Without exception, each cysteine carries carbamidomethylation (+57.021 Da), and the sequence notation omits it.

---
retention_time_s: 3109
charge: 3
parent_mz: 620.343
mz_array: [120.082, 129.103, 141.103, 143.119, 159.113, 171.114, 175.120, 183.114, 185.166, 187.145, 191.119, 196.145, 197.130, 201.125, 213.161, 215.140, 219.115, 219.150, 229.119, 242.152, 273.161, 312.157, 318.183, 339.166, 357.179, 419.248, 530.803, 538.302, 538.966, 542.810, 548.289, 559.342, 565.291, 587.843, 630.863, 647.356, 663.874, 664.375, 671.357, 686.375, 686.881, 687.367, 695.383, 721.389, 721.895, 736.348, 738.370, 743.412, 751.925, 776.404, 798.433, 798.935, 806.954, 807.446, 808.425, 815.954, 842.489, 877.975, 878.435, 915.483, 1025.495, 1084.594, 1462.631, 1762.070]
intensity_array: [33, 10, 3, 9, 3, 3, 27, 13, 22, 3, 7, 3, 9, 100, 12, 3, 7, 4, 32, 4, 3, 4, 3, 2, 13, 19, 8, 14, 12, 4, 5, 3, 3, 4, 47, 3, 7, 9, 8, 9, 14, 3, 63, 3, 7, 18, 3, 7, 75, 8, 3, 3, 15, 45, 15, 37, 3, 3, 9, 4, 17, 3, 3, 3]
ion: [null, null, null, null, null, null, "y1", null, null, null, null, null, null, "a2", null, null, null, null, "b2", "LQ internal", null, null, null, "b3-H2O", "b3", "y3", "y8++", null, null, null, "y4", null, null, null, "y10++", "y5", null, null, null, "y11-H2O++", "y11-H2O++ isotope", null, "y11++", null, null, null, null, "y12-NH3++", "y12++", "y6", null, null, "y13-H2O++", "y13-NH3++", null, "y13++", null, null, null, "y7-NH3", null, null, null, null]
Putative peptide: DLQIESLKREVEMLR
How sure: 0.99
Other candidates: none close
Elemental formula: C79H139N23O26S
Intensity explained: 63%
Protein match: Huntingtin-interacting protein 1-related protein (HIP1R, O75146)
Protein positions: 353-367
Neutral mass: 1858.007 Da
Residues the ladder does not order: D1-L2, S6-L7, K8-R9, M13-L14

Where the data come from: Sample from Homo sapiens. Enzyme: trypsin. The technique used to fragment the peptides was HCD.